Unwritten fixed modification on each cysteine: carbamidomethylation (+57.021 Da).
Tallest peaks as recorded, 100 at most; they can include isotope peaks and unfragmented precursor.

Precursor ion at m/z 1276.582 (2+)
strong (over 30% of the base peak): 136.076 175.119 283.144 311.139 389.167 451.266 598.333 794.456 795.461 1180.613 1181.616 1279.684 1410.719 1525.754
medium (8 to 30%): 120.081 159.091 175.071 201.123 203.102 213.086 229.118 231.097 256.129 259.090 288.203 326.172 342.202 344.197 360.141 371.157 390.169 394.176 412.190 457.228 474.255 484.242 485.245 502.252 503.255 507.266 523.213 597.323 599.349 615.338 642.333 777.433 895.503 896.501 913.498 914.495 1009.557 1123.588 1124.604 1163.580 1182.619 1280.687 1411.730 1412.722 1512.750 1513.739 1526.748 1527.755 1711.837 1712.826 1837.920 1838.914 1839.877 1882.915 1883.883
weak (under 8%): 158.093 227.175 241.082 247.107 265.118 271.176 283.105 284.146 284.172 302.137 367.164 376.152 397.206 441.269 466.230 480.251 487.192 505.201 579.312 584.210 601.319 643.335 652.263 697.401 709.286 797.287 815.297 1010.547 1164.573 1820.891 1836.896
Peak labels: y1 +R at 175.119 | y2 +L at 288.203 | y3 +Y at 451.266 | y4 +F at 598.333 | y5 +V at 697.401 | y6 +P at 794.456 | y7 +T at 895.503 | y8 +N at 1009.557 | y9 +N at 1123.588 | y10 +G at 1180.613 | y11 +V at 1279.684 | y12 +M at 1410.719 | y13 +D at 1525.754 | y14 +W at 1711.837 | b2 +FY at 311.139 | b3 +T at 412.190 | y1-NH3 at 158.093 | y2-NH3 at 271.176 | y6-NH3 at 777.433 | y10-NH3 at 1163.580 | b3-H2O at 394.176 | b4-H2O at 523.213 | b5-H2O at 652.263 | b6-H2O at 709.286 | a2 at 283.144 | internal TE-CO at 203.102 | internal TE-H2O at 213.086 | internal TE at 231.097 | internal YT-H2O at 247.107 | internal YT at 265.118 | internal PVF at 344.197 | internal TEE at 360.141 | internal EGNW at 487.192 | F immonium at 120.081 | Y immonium at 136.076 | W immonium at 159.091 | a2 M+1 at 284.146 | y6 M+1 at 795.461 | y7 M+1 at 896.501 | y10-NH3 M+1 at 1164.573 | y10 M+1 at 1181.616 | y10 M+2 at 1182.619 | y11 M+1 at 1280.687 | y12 M+1 at 1411.730 | y12 M+2 at 1412.722 | y13 M+1 at 1526.748 | y13 M+2 at 1527.755 | y14 M+1 at 1712.826
Candidate peptides:
- FYTEEGNWDMVGNNTPVFYLR: 99%
Molecular formula: C117H162N28O35S
Intensity explained: 67%
Bonds covered: 16 of 20
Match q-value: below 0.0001
Measured neutral mass: 2551.149 Da
Residues the ladder does not order: F1-Y2, E4-N7
Probable co-eluting peptide: SSVDILVPDLPESVADATVATWHK (2+), giving b2 at 175.071 | y2 at 284.172 | b4 at 389.167 | b5 at 502.252 | b6 at 615.338 | y5 at 642.333

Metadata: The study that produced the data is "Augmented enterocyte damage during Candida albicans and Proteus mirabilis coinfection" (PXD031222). Species in the dataset: Candida albicans and Proteus mirabilis HI4320. Sample details: strain: HI4320; medium: KBM cell culture medium; treatment: none (unconditioned medium); time: 5 h. Protease: trypsin. Spectra were acquired on Q Exactive HF.